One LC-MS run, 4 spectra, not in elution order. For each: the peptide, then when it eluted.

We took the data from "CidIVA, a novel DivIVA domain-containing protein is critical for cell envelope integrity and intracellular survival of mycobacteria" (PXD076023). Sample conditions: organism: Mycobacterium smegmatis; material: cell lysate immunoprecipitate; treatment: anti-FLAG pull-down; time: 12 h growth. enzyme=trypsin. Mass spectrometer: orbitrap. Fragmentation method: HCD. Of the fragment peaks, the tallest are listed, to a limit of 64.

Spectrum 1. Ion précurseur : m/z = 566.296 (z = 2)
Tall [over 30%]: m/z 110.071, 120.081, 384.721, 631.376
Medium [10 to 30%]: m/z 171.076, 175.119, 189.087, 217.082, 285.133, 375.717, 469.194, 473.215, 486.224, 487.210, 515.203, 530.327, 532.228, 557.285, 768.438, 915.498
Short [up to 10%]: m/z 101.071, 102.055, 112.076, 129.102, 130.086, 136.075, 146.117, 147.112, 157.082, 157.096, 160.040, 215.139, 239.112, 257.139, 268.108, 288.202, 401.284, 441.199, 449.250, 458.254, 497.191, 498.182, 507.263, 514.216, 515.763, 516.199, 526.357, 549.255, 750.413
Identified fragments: 175.119 = y1 +R | 288.202 = y2 +L | 401.284 = y3 +I | 530.327 = y4 +E | 631.376 = y5 +T | 768.438 = y6 +H | 384.721 = y6(2+) | 915.498 = y7 +F | 458.254 = y7(2+) | 515.763 = y8(2+) +D | 217.082 = b2 +TD | 750.413 = y6-H2O | 375.717 = y6-H2O(2+) | 449.250 = y7-H2O(2+) | 507.263 = y8-NH3(2+) | 189.087 = a2 | 557.285 = prec-H2O(2+) | 239.112 = int(HT) | 257.139 = int(FH-CO) | 285.133 = int(FH) | 102.055 = Imm-E | 110.071 = Imm-H | 120.081 = Imm-F
Top hit: TDFHTEILR
Assignment confidence: high, 99%
Not ruled out: none
RT (min): 43.0

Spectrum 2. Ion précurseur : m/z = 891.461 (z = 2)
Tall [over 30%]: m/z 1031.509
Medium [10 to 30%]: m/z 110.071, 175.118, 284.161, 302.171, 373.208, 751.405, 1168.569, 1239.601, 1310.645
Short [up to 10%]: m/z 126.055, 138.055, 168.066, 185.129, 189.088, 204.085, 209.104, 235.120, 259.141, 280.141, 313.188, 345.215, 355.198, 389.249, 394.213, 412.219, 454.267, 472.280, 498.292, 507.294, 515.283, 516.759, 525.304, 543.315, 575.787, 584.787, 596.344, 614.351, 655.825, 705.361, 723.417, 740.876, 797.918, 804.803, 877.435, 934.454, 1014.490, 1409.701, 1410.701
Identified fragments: 175.118 = y1 +R | 389.249 = y3 +LT | 877.435 = y8 | 934.454 = y9 +G | 1031.509 = y10 +P | 1168.569 = y11 +H | 584.787 = y11(2+) | 1239.601 = y12 +A | 1310.645 = y13 +A | 655.825 = y13(2+) | 1409.701 = y14 +V | 705.361 = y14(2+) | 740.876 = y15(2+) +A | 189.088 = b2 +ST | 302.171 = b3 +I | 373.208 = b4 +A | 472.280 = b5 +V | 543.315 = b6 +A | 614.351 = b7 +A | 751.405 = b8 +H | 259.141 = y2-NH3 | 1014.490 = y10-NH3 | 575.787 = y11-H2O(2+) | 284.161 = b3-H2O | 355.198 = b4-H2O | 454.267 = b5-H2O | 525.304 = b6-H2O | 596.344 = b7-H2O | 345.215 = a4 | 723.417 = a8 | 185.129 = int(IA) | 209.104 = int(AH) | 235.120 = int(HP) | 280.141 = int(AAH) | 313.188 = int(AVAA) | 110.071 = Imm-H | 1410.701 = y14 iso1
Top hit: STIAVAAHPGGSNTELTR
Assignment confidence: high, 99%
Not ruled out: none
RT (min): 35.1

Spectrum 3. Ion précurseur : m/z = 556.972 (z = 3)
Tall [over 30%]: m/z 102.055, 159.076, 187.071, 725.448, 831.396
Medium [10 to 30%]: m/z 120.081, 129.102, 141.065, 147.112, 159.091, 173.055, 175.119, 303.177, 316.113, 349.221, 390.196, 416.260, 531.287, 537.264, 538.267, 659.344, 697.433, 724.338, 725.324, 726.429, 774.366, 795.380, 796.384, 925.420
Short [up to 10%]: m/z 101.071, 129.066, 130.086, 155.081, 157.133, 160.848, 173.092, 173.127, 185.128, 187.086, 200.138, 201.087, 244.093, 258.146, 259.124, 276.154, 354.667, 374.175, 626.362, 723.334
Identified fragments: 175.119 = y1 +R | 303.177 = y3 +GA | 416.260 = y4 +I | 531.287 = y5 +D | 659.344 = y7 +GA | 774.366 = y8 +D | 831.396 = y9 +G | 185.128 = b2 +AL | 626.362 = b6 | 157.133 = a2 | 244.093 = int(DGA)
Top hit: ALIRDGVIGDGADIGAR
Assignment confidence: high, 99%
Not ruled out: none
RT (min): 59.5

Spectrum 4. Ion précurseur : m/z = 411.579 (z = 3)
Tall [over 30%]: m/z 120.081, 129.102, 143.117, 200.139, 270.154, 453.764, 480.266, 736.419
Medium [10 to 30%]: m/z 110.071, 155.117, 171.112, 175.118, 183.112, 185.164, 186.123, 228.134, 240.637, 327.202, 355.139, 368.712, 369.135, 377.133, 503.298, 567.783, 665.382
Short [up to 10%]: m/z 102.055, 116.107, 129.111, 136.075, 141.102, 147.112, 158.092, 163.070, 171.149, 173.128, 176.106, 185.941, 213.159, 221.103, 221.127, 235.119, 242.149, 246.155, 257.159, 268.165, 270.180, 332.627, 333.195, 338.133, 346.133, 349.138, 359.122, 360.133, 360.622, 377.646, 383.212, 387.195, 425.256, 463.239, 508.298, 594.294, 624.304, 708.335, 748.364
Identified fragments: 175.118 = y1 +R | 246.155 = y2 +A | 383.212 = y3 +H | 480.266 = y4 +P | 240.637 = y4(2+) | 665.382 = y6 +GK | 333.195 = y6(2+) | 736.419 = y7 +A | 368.712 = y7(2+) | 425.256 = y8(2+) +I | 453.764 = y9(2+) +G | 503.298 = y10(2+) +V | 228.134 = b2 +NL | 327.202 = b3 +V | 158.092 = y1-NH3 | 463.239 = y4-NH3 | 200.139 = a2 | 143.117 = int(GI-CO) | 171.112 = int(GI) | 185.164 = int(LV-CO) | 186.123 = int(GK) | 213.159 = int(LV) | 235.119 = int(PH) | 242.149 = int(GIA) | 257.159 = int(AGK) | 270.180 = int(LVG) | 110.071 = Imm-H | 129.111 = Imm-R
Top hit: NLVGIAGKPHAR
Assignment confidence: high, 99%
Not ruled out: none
RT (min): 22.5